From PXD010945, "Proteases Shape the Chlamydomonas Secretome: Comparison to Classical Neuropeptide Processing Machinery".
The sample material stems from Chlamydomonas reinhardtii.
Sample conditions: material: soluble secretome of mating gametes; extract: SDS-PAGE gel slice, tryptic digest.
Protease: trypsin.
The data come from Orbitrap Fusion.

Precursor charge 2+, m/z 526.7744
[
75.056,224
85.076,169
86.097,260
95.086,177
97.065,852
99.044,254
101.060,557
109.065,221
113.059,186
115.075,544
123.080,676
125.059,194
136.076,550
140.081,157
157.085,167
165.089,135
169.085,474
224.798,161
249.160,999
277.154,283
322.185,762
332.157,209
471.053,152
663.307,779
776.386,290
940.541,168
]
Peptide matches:
1. YLLPEDFR (probable)
PTMs: none | Elemental formula: C50H73N11O14 | Calculated mass: 1051.5338 Da | Error: +0.4 ppm | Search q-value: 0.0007 | From protein: CobW C-terminal domain-containing protein (CHLRE_16g692901v5, A0A2K3CSE2) | Location: 492-499 | Taxon: Chlamydomonas reinhardtii | Measured neutral mass: 1051.534 Da
Assigned peaks:
a2	249.160
y5	663.307
y2	322.185
Imm-Y	136.076
y6	776.386
b2	277.154
Imm-L/I	86.097
y5²⁺	332.157